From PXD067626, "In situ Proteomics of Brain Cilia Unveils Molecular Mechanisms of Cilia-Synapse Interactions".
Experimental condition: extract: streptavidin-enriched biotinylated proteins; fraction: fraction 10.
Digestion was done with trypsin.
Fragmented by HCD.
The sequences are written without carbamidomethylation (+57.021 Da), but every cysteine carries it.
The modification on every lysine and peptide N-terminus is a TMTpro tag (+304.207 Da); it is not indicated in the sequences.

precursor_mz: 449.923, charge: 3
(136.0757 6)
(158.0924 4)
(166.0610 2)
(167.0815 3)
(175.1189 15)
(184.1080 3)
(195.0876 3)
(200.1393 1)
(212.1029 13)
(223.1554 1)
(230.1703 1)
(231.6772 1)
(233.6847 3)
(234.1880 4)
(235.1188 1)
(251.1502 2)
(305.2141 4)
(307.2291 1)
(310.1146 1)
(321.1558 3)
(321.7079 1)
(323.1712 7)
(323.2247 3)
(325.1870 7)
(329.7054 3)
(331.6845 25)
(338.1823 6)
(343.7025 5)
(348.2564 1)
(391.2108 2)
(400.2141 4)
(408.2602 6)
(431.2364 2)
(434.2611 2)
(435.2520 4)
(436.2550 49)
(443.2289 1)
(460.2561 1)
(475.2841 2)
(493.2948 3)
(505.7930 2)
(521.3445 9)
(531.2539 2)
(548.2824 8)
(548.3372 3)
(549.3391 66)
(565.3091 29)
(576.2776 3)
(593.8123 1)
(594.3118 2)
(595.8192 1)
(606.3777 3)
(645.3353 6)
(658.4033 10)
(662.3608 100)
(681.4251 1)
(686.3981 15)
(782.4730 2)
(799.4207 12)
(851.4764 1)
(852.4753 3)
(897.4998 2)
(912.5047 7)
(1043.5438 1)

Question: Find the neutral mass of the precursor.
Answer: 1346.747 Da, from (m/z − 1.00728) × 3.

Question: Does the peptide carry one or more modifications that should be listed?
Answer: No, there is none to report.

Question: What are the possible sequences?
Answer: MIHPNLYR
Estimated confidence: very high

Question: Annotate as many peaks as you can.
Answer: 662.3608 (y5); 549.3391 (b2); 436.2550 (b1); 565.3091 (y4); 331.6845 (y5^2); 175.1189 (y1); 686.3981 (b3); 212.1029 (internal PN); 799.4207 (y6); 658.4033 (a3); 521.3445 (a2); 548.2824 (y4-17); 323.1712 (y5-17^2); 912.5047 (y7); 325.1870 (internal PNL); 408.2602 (a1); 645.3353 (y5-17); 136.0757 (immonium Y); 338.1823 (y2); 343.7025 (b3^2); 305.2141 (intact tag); 158.0924 (y1-17); 400.2141 (y6^2); 321.1558 (y2-17); 184.1080 (internal PN-28); 897.4998 (b5); 251.1502 (internal IH); 505.7930 (b6^2); 223.1554 (internal IH-28); 235.1188 (internal HP)

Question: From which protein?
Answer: SEC24 homolog B, COPII coat complex component (Sec24b, Q80ZX0), residues 1099 to 1106.